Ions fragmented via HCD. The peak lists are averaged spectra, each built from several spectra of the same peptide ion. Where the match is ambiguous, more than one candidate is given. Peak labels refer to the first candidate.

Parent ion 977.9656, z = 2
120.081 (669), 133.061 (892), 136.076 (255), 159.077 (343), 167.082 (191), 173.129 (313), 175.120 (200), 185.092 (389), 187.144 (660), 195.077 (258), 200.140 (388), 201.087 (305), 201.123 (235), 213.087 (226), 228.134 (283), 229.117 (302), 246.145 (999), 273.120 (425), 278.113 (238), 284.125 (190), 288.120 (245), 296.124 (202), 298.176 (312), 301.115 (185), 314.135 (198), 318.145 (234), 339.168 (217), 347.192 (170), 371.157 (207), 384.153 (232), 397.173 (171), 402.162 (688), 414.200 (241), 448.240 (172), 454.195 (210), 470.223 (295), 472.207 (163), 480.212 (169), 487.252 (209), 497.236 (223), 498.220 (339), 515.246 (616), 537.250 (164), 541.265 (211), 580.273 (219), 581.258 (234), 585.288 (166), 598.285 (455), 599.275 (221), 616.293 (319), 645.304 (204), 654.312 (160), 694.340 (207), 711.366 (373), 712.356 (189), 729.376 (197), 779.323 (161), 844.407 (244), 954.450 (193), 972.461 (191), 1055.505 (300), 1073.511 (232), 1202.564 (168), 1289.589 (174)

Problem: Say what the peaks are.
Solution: 120.08 = F immonium, 133.06 = y1, 159.08 = b2, 201.09 = internal AE, 228.13 = y2-18, 229.12 = y2-17, 246.15 = y2, 273.12 = b3, 288.12 = internal SAE, 301.12 = internal GNE, 347.19 = y3, 384.15 = b4-18, 402.16 = b4, 414.20 = internal GNEL, 448.24 = y4, 487.25 = a5, 497.24 = b5-18, 498.22 = b5-17, 515.25 = b5, 598.29 = b6-18, 616.29 = b6, 711.37 = b7-18, 712.36 = b7-17, 729.38 = b7, 844.41 = b8, 954.45 = b10-18, 972.46 = b10, 1055.51 = b11-18, 1073.51 = b11, 1202.56 = b12-18, 1289.59 = b13-18

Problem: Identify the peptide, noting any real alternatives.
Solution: TGNELTLDGATFSAETTLN
Confidence: very high, 99%
Lower-ranked matches: none